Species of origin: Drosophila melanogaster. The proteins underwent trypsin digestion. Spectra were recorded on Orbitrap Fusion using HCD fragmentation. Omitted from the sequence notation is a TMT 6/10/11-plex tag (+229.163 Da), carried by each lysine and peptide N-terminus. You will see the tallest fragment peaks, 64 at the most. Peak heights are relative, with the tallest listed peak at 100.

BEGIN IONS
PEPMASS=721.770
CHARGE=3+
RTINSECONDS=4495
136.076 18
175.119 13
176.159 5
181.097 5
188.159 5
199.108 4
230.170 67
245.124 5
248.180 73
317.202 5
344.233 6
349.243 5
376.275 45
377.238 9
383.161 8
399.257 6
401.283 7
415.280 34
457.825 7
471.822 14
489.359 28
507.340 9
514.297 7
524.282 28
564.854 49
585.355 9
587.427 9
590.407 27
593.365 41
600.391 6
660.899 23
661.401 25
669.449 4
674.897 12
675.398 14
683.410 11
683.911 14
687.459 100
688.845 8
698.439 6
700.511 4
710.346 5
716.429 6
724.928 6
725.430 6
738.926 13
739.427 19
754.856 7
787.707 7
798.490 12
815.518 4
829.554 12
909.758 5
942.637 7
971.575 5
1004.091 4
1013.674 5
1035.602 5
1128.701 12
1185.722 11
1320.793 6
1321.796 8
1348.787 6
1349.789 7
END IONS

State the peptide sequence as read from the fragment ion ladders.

Precursor neutral mass is 2162.288 Da (m/z 721.770, charge state 3+).

The y series goes from the C-terminus, and its starting value is water plus a proton (19.018):
y1 376.275: +357.257 = K(+229.16)
y2 489.359: +113.084 = L/I
y3 590.407: +101.048 = T
y4 687.459: +97.052 = P
y5 815.518: +128.059 = Q
y7 1035.602: +220.084 = a gap that could be G + Y
MH+ exceeds the last y ion by 1127.69, corresponding to a gap of unknown composition

Stepping through the b ions from the N-terminus, beginning from a proton (1.007):
b1 587.427: +586.420 = K(+229.16) with the terminal +229.16
b2 700.511: +113.084 = L/I
b3 829.554: +129.043 = E
b4 942.637: +113.083 = L/I
b5 1013.674: +71.037 = A
b6 1128.701: +115.027 = D
b7 1185.722: +57.021 = G
b8 1348.787: +163.065 = Y

The match is KLELADGYQPTLK (calculated mass 2162.292 Da). The masses do not tell L from I, so that choice is not read from the ladders.

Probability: 99%
What each peak is: 136.076 -> imm Y, 181.097 -> internal-PT-H2O, 199.108 -> internal-PT, 230.170 -> cleaved tag, 344.233 -> y4²⁺, 376.275 -> y1, 399.257 -> y5-H2O²⁺, 415.280 -> b3²⁺, 471.822 -> b4²⁺, 489.359 -> y2, 507.340 -> b5²⁺, 564.854 -> b6²⁺, 587.427 -> b1, 590.407 -> y3, 593.365 -> b7²⁺, 669.449 -> y4-H2O, 674.897 -> b8²⁺, 675.398 -> b8²⁺ 13C, 687.459 -> y4, 700.511 -> b2, 738.926 -> b9²⁺, 739.427 -> b9²⁺ 13C, 798.490 -> y5-NH3, 815.518 -> y5, 829.554 -> b3, 942.637 -> b4, 1013.674 -> b5, 1035.602 -> y7, 1128.701 -> b6, 1185.722 -> b7, 1320.793 -> a8, 1321.796 -> a8 13C, 1348.787 -> b8, 1349.789 -> b8 13C